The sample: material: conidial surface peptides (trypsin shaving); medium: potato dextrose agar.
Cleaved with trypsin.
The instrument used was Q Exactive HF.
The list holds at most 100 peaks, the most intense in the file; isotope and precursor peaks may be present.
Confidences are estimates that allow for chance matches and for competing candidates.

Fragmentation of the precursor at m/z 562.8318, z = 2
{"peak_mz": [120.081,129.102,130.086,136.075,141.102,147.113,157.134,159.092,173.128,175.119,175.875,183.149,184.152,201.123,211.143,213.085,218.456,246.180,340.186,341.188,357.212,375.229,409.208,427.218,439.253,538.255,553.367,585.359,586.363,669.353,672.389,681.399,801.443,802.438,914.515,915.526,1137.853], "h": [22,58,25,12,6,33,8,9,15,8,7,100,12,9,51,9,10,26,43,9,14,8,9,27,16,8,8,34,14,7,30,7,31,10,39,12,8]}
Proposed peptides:
* IPLESPLEVK, probability 0.99
Modified residues: none
Formula: C52H89N11O16
Matched intensity: 72%
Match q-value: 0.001
From protein: Uncharacterized protein (NFIA_011830, A1D251)
Measured neutral mass: 1123.649 Da
Peptide ends: one end was not made by the enzyme
Explained peaks:
| m/z | ion |
|---|---|
| 183.149 | a2 |
| 129.102 | y1-H2O |
| 211.143 | b2 |
| 340.186 | int. PLE |
| 914.515 | y8 |
| 585.359 | y5 |
| 147.113 | y1 |
| 672.389 | y6 |
| 427.218 | int. PLES |
| 246.180 | y2 |
| 130.086 | y1-NH3 |
| 439.253 | int. PLEV |
| 586.363 | y5 M+1 |
| 357.212 | y3-H2O |
| 915.526 | y8 M+1 |
| 184.152 | a2 M+1 |
| 341.188 | int. PLE M+1 |